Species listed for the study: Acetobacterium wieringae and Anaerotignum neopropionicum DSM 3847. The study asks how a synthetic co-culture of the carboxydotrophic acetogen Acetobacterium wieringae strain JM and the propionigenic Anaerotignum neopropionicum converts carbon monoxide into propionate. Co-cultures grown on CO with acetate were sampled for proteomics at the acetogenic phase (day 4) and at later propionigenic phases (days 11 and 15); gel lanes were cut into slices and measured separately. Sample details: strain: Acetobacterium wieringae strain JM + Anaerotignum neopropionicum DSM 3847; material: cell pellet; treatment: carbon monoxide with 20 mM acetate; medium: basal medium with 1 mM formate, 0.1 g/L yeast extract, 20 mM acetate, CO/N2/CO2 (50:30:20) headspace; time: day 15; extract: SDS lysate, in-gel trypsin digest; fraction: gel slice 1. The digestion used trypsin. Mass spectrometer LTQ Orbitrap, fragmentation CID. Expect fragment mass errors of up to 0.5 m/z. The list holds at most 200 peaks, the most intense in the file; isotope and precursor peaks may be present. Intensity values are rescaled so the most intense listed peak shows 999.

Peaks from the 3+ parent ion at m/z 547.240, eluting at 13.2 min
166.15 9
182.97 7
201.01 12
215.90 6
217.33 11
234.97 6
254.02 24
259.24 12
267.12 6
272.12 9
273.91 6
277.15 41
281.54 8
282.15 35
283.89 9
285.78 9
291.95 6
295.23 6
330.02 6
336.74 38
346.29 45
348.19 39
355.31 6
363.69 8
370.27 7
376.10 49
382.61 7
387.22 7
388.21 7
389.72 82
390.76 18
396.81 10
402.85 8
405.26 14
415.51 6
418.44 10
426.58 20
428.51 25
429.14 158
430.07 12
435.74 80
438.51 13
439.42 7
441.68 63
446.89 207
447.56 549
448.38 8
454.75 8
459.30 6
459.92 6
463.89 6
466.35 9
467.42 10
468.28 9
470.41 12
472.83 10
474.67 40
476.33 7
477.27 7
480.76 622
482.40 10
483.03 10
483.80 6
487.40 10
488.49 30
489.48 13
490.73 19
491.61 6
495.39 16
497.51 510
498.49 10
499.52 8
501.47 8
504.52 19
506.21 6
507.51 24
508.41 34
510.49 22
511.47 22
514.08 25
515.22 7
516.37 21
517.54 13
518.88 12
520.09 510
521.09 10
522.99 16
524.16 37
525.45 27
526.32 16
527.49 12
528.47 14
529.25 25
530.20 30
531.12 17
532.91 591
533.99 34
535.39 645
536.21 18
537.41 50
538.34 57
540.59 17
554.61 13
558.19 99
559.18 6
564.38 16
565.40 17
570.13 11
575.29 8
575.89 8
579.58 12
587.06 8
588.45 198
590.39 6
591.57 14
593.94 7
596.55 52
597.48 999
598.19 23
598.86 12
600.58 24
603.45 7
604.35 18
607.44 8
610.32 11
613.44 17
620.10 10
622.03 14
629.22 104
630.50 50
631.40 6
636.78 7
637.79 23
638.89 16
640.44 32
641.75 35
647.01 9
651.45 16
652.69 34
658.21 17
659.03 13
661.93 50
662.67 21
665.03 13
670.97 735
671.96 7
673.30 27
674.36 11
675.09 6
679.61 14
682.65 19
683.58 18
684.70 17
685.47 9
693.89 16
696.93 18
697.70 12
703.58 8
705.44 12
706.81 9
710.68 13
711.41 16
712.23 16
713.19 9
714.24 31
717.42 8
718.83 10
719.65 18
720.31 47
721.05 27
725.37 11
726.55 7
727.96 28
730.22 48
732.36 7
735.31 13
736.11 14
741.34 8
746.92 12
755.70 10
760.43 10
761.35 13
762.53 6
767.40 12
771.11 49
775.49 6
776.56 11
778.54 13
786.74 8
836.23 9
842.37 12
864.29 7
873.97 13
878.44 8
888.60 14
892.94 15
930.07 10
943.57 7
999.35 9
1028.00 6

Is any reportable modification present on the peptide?
Yes. Present: oxidation on M4.

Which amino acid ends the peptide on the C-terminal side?
That is arginine (R).

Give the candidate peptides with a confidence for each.
EAVM(ox)EATNSHDYTR
Est. probability: 0.99

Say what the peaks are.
[(597.48, "y10^2"), (670.97, "y11^2"), (480.76, "y12^3"), (532.91, "y9^2"), (447.56, "y11^3"), (497.51, "y8^2"), (446.89, "y7^2"), (588.45, "y10-H2O^2"), (429.14, "b4-H2O"), (629.22, "b6-H2O"), (558.19, "b5-H2O"), (389.72, "y6^2"), (282.15, "b3-H2O"), (673.30, "y5-H2O"), (430.07, "b4-H2O iso1"), (674.36, "y5-H2O iso1"), (559.18, "b5-H2O iso1")]

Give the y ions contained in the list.
y6, y7, y8, y9, y10, y11 and y12.